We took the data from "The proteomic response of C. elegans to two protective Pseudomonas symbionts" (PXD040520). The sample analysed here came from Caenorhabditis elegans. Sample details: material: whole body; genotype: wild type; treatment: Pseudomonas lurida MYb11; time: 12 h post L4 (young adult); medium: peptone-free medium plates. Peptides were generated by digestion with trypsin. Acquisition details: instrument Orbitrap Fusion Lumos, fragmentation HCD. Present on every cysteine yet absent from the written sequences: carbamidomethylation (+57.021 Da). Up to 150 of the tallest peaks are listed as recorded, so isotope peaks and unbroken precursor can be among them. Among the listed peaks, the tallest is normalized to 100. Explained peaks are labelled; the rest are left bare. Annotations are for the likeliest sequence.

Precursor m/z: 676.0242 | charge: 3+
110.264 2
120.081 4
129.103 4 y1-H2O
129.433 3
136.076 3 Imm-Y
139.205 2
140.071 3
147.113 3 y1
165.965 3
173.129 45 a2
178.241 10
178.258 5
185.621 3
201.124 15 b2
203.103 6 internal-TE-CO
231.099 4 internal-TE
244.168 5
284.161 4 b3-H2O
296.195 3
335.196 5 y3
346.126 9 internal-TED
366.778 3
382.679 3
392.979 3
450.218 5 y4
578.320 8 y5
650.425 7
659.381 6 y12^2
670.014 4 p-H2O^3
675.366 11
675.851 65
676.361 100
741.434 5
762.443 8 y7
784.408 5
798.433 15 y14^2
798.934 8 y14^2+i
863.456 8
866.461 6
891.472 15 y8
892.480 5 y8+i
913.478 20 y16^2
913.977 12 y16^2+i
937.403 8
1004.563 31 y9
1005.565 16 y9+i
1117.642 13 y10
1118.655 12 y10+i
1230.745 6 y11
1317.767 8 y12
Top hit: SLTEDYSLILEALKDSTK
How sure: confident, 99%
Modified residues: none; Formula: C89H148N20O33; Calculated monoisotopic mass: 2025.0518 Da; Matched intensity: 52%; Bonds covered: 12 of 17; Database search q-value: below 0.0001; From protein: La-related protein 1 (larp-1, D5MCN2); Residues: 625-642; Taxon: Caenorhabditis elegans